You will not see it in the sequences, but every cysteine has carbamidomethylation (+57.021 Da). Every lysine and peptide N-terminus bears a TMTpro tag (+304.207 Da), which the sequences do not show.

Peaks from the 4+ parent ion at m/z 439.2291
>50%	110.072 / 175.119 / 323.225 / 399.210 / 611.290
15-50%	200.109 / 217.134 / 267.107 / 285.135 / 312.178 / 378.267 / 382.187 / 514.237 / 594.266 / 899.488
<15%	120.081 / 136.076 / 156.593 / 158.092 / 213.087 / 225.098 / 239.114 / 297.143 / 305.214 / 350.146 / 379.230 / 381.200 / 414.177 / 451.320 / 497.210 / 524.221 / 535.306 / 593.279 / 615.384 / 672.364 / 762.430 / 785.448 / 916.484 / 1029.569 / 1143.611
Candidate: PFHETLNPDSHR - 99%
Elemental formula: C71[13C]7H117N21[15N]2O23; Calculated mass: 1752.8868 Da; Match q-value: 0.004; Protein's organism: Python bivittatus; Precursor neutral mass: 1752.887 Da; Peptide ends: one end was not made by the enzyme
Interpreted peaks:
175.119  y1
312.178  y2
156.593  y2++
399.210  y3
200.109  y3++
514.237  y4
611.290  y5
916.484  b5
1029.569  b6
1143.611  b7
158.092  y1-NH3
381.200  y3-H2O
382.187  y3-NH3
497.210  y4-NH3
593.279  y5-H2O
594.266  y5-NH3
297.143  y5-H2O++
213.087  int. PD
225.098  int. SH
239.114  int. HE-CO
267.107  int. HE
285.135  int. FH
414.177  int. FHE
110.072  Imm-H
120.081  Imm-F
305.214  cleaved tag

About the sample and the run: Organism of origin: Python bivittatus. Sample conditions: material: heart ventricle tissue; mixed: pooled feeding timepoints (TMT multiplex). The digestion used trypsin. Run on Q Exactive HF-X. Charge deconvolution was applied to those fragments whose charge was readable.